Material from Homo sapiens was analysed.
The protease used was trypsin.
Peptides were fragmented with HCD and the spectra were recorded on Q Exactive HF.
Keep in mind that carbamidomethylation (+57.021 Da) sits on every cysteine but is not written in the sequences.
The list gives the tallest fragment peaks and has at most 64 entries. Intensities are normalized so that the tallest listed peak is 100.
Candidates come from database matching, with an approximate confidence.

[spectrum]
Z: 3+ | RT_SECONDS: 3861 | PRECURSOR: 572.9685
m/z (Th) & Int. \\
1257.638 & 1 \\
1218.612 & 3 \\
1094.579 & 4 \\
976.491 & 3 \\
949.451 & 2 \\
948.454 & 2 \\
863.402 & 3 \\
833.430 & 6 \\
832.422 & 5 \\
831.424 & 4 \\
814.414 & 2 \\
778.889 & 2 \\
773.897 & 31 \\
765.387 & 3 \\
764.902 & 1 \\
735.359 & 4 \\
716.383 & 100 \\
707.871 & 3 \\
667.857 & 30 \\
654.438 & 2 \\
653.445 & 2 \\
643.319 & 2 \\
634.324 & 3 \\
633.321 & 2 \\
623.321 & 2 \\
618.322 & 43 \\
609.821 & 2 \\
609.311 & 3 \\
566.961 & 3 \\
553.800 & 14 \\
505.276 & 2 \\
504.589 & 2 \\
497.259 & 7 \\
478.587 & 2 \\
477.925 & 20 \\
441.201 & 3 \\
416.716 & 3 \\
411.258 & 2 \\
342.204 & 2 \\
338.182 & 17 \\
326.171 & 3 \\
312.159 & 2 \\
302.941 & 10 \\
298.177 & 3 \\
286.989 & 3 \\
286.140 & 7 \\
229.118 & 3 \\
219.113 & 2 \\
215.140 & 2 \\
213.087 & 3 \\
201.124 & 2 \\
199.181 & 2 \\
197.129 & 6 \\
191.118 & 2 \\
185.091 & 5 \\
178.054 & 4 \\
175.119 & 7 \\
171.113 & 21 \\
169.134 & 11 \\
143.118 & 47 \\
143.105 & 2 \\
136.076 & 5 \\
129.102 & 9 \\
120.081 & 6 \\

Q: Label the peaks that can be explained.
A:
- y11^2, 716.383
- a2, 143.118
- y9^2, 618.322
- y12^2, 773.897
- y10^2, 667.857
- b2, 171.113
- y11^3, 477.925
- y2, 338.182
- y8^2, 553.800
- internal PV-CO, 169.134
- b3, 286.140
- y7^2, 497.259
- y1, 175.119
- internal PV, 197.129
- internal DP-CO, 185.091
- imm Y, 136.076
- b10, 1094.579
- internal LDP, 326.171
- y11-NH3^2, 707.871
- internal LD, 229.118
- internal DP, 213.087
- y12-NH3^2, 765.387
- y9-NH3, 1218.612
- y7-NH3, 976.491
- y9-H2O^2, 609.311
- y6-NH3, 863.402
- internal DPVE, 441.201
- p-H2O^3, 566.961
- internal LD-CO, 201.124
- internal VEI, 342.204
- y4, 623.321

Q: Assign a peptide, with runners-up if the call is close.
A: GLDPVEILQEREYR
Reliability: almost certain, 99%